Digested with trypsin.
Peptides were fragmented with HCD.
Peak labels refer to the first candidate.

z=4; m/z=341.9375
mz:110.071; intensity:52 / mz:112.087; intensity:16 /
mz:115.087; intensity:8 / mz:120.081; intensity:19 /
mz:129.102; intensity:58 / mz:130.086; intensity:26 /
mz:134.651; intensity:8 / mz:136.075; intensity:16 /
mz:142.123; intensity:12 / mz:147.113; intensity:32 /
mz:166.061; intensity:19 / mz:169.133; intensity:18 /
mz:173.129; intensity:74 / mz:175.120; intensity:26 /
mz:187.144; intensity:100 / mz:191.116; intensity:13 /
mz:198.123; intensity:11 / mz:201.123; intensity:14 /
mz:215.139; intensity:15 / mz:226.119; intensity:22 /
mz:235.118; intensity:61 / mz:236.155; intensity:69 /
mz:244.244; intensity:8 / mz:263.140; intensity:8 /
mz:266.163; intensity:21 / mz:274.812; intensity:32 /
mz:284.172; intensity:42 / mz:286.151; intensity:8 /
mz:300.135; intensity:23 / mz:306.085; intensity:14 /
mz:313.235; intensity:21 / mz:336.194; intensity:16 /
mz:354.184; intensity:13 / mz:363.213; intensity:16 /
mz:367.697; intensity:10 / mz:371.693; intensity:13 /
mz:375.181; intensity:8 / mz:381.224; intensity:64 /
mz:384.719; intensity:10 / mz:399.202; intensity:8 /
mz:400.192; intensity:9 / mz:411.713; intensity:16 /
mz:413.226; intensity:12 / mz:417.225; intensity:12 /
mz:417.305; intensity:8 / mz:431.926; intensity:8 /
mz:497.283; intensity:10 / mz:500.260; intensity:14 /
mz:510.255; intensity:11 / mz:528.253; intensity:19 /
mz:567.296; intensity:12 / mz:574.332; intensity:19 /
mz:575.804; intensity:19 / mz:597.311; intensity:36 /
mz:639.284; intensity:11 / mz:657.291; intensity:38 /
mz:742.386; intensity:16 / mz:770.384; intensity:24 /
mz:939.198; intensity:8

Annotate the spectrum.
mz,ion
147.113,y_1 +K
284.172,y_2 +H
381.224,y_3 +P
191.116,y_3 2+
575.804,y_9 2+
215.139,b_2 +TI
742.386,b_6
371.693,b_6 2+
129.102,y_1-H2O
130.086,y_1-NH3
266.163,y_2-H2O
363.213,y_3-H2O
367.697,y_6-NH3 2+
187.144,a_2
400.192,int. ERN
528.253,int. ERNQ
110.071,Imm-H
112.087,Imm-R-NH3

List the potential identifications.
TIERNQEIPHK (0.99)

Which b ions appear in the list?
b2 and b6.